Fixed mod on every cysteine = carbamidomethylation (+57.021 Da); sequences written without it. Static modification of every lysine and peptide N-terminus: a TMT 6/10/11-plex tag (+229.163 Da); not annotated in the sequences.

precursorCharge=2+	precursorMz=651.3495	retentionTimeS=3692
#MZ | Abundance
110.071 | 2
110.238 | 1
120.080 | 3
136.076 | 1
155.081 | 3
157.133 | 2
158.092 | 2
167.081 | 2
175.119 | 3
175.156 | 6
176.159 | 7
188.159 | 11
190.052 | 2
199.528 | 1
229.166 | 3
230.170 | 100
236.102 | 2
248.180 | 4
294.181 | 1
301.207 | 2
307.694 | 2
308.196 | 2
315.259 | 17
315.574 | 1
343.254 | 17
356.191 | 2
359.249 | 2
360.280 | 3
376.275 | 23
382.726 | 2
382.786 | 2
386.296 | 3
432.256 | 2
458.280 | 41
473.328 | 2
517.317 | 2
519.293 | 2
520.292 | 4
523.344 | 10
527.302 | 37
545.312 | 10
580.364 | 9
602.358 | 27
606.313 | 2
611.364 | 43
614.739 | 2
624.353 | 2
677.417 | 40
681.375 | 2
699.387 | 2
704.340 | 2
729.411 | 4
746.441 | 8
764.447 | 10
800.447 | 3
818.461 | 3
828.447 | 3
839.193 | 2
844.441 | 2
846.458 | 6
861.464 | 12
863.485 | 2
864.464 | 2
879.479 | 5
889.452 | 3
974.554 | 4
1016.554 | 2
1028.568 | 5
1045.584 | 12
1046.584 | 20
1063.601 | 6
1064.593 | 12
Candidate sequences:
1. IDS(+79.97)PGFK (99%)
Elemental formula: C51[13C]8H95N10[15N]2O18P
Monoisotopic mass: 1300.6834 Da
Mass error: +0.8 ppm
Bonds covered: 6 of 6
From protein: Tight junction protein 1 (TJP1, Q07157)
Location: 910-916
Taxon: Homo sapiens
Stretches of unproven order: none
Assigned peaks:
376.275  y1
523.344  y2
580.364  y3
677.417  y4
343.254  b1
458.280  b2
359.249  y1-17
746.441  y5-98
861.464  y6-98
527.302  b3-98
624.353  b4-98
681.375  b5-98
828.447  b6-98
315.259  a1
602.358  parent-98^2+
155.081  int. PG
120.080  Imm-F
230.170  cleaved tag

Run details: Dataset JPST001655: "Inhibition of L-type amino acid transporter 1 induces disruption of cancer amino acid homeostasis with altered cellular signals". organism=Homo sapiens. Sample details: material: biliary tract cancer cells; strain: KKU-100; time: 30 min; extract: Fe(III)-IMAC phosphopeptide enrichment. Proteolytic enzyme: trypsin. What were the spectra measured on? Q Exactive.